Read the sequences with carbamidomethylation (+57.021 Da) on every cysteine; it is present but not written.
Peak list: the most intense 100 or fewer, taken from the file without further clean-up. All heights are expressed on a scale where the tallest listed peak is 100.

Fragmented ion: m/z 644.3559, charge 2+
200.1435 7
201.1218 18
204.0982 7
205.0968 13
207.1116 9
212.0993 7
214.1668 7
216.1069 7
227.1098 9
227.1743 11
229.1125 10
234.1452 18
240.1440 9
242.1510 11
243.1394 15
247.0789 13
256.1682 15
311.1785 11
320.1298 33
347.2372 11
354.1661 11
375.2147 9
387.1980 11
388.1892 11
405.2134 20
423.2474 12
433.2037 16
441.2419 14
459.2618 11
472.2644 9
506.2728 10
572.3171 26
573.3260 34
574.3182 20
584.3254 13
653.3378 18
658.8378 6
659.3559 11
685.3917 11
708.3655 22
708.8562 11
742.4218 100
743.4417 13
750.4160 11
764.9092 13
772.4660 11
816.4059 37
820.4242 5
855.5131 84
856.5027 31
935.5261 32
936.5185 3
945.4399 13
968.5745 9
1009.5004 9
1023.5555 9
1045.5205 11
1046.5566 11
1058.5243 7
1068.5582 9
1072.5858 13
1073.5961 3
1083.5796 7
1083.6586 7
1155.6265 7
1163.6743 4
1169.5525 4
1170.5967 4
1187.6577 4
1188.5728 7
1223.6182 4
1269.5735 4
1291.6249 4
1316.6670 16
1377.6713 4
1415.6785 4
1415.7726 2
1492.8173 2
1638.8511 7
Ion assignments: 742.4218 [y7], 855.5131 [y8], 320.1298 [b3], 572.3171 [y5], 405.2134 [a4], 433.2037 [b4], 441.2419 [y4-NH3], 205.0968 [b2], 685.3917 [y6], 968.5745 [y9]
Peptide: GFDILGINPVSR, very high, 99%
Share of listed intensity explained: 30%
Bonds covered: 6 of 11
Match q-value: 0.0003
Stretches of unproven order: G1-F2, N8-R12

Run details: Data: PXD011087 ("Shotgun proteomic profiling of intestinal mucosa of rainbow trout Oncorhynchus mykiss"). The sample material stems from Oncorhynchus mykiss. Sample conditions: material: posterior intestinal mucosa; treatment: Yersinia ruckeri biotype 2 (A7959-11) bath exposure; time: 3 days post exposure; extract: FASP tryptic digest. Proteins were subjected to digestion with trypsin. The instrument used was TripleTOF 5600.